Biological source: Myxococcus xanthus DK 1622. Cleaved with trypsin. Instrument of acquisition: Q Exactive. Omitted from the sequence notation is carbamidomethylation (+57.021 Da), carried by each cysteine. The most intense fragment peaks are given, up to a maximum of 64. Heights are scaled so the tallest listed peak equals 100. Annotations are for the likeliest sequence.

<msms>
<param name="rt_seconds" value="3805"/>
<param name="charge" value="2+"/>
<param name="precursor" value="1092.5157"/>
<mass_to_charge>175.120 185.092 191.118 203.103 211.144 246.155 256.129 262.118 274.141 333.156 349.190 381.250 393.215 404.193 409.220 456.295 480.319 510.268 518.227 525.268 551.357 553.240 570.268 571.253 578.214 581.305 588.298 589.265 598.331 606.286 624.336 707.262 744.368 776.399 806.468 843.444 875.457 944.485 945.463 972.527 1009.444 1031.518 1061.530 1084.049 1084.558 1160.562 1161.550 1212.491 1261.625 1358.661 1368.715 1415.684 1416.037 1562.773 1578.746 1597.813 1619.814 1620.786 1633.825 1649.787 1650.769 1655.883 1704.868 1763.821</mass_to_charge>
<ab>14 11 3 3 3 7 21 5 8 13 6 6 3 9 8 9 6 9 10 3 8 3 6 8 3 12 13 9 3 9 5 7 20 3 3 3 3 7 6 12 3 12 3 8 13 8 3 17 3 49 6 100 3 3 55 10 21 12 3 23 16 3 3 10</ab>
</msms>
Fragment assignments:
m/z 1415.684: y13
m/z 1578.746: y14
m/z 1358.661: y12
m/z 1649.787: y15
m/z 256.129: b3-H2O
m/z 744.368: y6
m/z 175.120: y1
m/z 333.156: internal-AFN
m/z 1031.518: y9
m/z 581.305: y5
m/z 185.092: b2-H2O
m/z 1763.821: y16
m/z 518.227: b5-NH3
m/z 589.265: b6-NH3
m/z 606.286: b6
m/z 404.193: internal-AFNA
m/z 510.268: y4
m/z 274.141: b3
m/z 1160.562: y10
m/z 409.220: y3
m/z 944.485: y8
m/z 246.155: y2
m/z 262.118: internal-FN
m/z 203.103: b2
m/z 843.444: y7
Sequence: TTAFNAYGPTESTVYATYAR
Estimated confidence: 99%
Runners-up: -
Modifications: none
Chemical formula: C98H142N24O33
Monoisotopic mass: 2183.0171 Da
Intensity explained: 63%
Backbone bonds with an ion: 17 of 19
Species: Myxococcus xanthus
Measured neutral mass: 2183.017 Da
Order not shown by the fragments: P9-T10